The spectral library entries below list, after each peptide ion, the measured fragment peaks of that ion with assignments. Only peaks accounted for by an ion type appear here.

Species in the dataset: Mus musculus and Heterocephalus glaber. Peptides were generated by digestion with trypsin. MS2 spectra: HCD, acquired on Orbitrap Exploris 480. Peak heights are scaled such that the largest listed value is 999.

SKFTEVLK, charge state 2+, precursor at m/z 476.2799
120.081 171 immonium F
129.102 999 y1-H2O
130.087 104 y1-NH3
147.114 130 y1
198.124 67 b2-H2O
216.135 126 b2
260.198 159 y2
330.167 54 internal-TEV
345.193 64 b3-H2O
359.268 67 y3
360.155 91 internal-FTE-H2O
363.202 58 b3
378.165 134 internal-FTE
432.764 98 y7^2+
488.308 48 y4
589.356 196 y5
593.303 34 b5
736.424 691 y6
Reliability: confident, 99%

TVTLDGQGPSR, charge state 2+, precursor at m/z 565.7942
173.129 659 a2
187.145 122 internal-TL-CO
201.124 281 b2
215.138 79 internal-TL
284.160 114 b3-H2O
302.171 104 b3
416.226 115 y4
601.305 477 y6
716.334 496 y7
829.420 258 y8
930.466 999 y9
Reliability: confident, 99%